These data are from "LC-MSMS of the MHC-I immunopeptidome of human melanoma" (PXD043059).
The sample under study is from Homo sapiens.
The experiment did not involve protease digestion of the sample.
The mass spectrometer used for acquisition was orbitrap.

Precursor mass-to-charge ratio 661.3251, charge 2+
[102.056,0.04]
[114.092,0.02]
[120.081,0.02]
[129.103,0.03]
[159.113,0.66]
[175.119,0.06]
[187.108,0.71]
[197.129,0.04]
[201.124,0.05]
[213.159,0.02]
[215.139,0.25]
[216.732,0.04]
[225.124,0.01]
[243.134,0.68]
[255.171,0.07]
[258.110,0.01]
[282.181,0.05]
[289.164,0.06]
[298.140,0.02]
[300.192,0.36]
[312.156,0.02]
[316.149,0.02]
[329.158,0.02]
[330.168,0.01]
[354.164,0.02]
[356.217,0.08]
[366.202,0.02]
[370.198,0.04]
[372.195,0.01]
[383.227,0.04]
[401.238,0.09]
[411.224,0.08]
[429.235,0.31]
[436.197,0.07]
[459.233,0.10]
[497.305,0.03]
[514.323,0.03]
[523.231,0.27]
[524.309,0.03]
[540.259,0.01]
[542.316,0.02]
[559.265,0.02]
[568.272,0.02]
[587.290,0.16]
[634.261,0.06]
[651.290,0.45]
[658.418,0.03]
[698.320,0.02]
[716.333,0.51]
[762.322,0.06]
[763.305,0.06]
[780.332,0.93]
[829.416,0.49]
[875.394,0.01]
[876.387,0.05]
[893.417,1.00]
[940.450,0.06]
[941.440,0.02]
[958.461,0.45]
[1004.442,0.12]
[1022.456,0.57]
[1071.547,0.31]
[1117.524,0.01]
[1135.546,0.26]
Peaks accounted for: {"175.119": "y1", "289.164": "y2", "436.197": "y3", "523.231": "y4", "651.290": "y5", "780.332": "y6", "893.417": "y7", "1022.456": "y8", "1135.546": "y9", "568.272": "y9(2+)", "187.108": "b2", "300.192": "b3", "429.235": "b4", "542.316": "b5", "459.233": "y4-64", "587.290": "y5-64", "634.261": "y5-17", "716.333": "y6-64", "762.322": "y6-18", "763.305": "y6-17", "829.416": "y7-64", "876.387": "y7-17", "958.461": "y8-64", "1004.442": "y8-18", "1071.547": "y9-64", "1117.524": "y9-18", "559.265": "y9-18(2+)", "282.181": "b3-18", "411.224": "b4-18", "524.309": "b5-18", "159.113": "a2", "401.238": "a4", "514.323": "a5", "213.159": "int VL", "215.139": "int LE-28", "225.124": "int LE-18", "243.134": "int LE", "258.110": "int EQ", "356.217": "int LEI", "102.056": "imm. E"}
Ranking:
1. SVLEIEQSM[Oxidation]NR | very high, 99%
Theoretical neutral mass: 1320.6344 Da; Matched intensity: 94%; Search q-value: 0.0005; Precursor neutral mass: 1320.636 Da; Residues whose order the peaks leave open: S1-V2